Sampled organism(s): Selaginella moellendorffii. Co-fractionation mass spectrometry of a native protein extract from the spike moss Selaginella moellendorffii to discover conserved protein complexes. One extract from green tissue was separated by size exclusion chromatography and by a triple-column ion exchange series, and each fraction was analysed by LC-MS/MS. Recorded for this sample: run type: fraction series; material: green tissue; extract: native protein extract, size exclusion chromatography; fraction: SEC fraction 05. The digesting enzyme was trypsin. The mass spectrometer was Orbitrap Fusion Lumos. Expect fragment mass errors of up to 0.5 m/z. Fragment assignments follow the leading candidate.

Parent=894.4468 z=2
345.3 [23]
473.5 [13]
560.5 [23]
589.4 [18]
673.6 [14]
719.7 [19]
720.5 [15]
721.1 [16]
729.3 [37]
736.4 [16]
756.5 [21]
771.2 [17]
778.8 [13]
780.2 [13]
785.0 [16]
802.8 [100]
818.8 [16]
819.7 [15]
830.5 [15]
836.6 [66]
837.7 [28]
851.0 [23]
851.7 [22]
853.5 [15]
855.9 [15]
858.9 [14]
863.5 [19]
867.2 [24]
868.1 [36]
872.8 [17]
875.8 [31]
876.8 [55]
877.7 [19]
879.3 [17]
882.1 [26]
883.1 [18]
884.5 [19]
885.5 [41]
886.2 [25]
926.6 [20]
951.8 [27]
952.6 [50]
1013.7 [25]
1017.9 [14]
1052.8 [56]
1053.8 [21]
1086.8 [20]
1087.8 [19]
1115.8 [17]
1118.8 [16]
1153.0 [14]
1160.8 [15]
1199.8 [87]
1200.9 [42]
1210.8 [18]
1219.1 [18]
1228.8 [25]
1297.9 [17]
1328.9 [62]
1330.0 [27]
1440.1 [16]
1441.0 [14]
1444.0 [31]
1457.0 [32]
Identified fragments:
345.3 → y_3 +PTK
473.5 → y_4 +K
560.5 → y_5 +S
673.6 → y_6 +L
836.6 → y_7 +Y
951.8 → y_8 +D
1052.8 → y_9 +T
1199.8 → y_10 +F
1328.9 → y_11 +E
1457.0 → y_12 +Q
729.3 → y_12++
802.8 → y_13++ +F
589.4 → b_5
736.4 → b_6 +F
952.6 → b_8 +TD
1115.8 → b_9 +Y
1228.8 → b_10 +L
1444.0 → b_12 +SK
1210.8 → b_10-H2O
1297.9 → b_11-H2O
885.5 → p-H2O++
1053.8 → y_9 iso1
1200.9 → y_10 iso1
1330.0 → y_11 iso1
Best match: SPFQEFTDYLSKPTK [0.99]
Matched intensity: 52%; Residues whose order the peaks leave open: S1-P2, P13-K15